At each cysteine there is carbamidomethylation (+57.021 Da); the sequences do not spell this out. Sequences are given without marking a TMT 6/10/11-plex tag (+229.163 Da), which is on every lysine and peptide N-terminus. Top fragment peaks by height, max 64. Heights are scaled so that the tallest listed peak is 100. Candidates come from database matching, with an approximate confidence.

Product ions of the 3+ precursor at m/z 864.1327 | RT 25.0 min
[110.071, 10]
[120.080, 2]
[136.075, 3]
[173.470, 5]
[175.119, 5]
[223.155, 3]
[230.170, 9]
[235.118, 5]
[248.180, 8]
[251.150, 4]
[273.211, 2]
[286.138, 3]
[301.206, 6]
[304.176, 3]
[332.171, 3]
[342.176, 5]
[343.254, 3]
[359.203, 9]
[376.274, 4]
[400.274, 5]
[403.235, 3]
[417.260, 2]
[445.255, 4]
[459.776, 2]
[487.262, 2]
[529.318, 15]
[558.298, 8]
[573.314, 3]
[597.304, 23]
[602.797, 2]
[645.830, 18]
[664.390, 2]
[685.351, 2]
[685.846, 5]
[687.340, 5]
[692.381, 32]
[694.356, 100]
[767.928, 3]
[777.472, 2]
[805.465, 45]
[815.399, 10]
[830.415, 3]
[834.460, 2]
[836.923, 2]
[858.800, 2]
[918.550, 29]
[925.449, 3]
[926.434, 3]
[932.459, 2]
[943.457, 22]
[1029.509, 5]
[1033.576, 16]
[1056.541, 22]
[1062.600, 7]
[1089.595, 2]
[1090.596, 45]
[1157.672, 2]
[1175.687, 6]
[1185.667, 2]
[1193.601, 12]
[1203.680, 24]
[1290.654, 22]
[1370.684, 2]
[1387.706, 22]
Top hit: AVEYLLN[Deamidated]GIPPHLQQEAQPSR
Probability correct: 0.99
Modified residues: deamidation on N7
Molecular formula: C113[13C]4H185N30[15N]O35
Share of listed intensity explained: 92%
Bonds covered: 19 of 20
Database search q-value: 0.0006
Protein's organism: Chaetomium thermophilum
Precursor neutral mass: 2589.376 Da
Fragment ions: 175.12 [y_1], 359.20 [y_3], 487.26 [y_4], 558.30 [y_5], 687.34 [y_6], 815.40 [y_7], 943.46 [y_8], 1056.54 [y_9], 1193.60 [y_10], 597.30 [y_10^2], 1290.65 [y_11], 645.83 [y_11^2], 1387.71 [y_12], 694.36 [y_12^2], 836.92 [y_15^2], 301.21 [b_1], 400.27 [b_2], 529.32 [b_3], 692.38 [b_4], 805.47 [b_5], 918.55 [b_6], 1033.58 [b_7], 1090.60 [b_8], 1203.68 [b_9], 767.93 [b_12^2], 342.18 [y_3-NH3], 925.45 [y_8-H2O], 926.43 [y_8-NH3], 1370.68 [y_12-NH3], 685.35 [y_12-H2O^2], 685.85 [y_12-NH3^2], 1185.67 [b_9-H2O], 273.21 [a_1], 664.39 [a_4], 777.47 [a_5], 1062.60 [a_8], 1175.69 [a_9], 223.16 [int. HL-CO], 235.12 [int. PH], 251.15 [int. HL], 286.14 [int. LN[Deamidated]G], 332.17 [int. PPH], 445.26 [int. IPPH], 573.31 [int. PPHLQ], 110.07 [imm H], 136.08 [imm Y], 230.17 [cleaved tag]

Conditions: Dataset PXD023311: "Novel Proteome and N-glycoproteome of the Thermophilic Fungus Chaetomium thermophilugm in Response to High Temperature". Taxonomy: Thermochaetoides thermophila. Sample conditions: strain: CGMCC 3.17990; material: mycelium; medium: CCM medium; time: 3 days growth; temperature: 30, 50 and 55 °C mixed in one TMT set; fraction: 16. Protein digestion was performed with trypsin. How were the spectra acquired? On Q Exactive Plus, using HCD.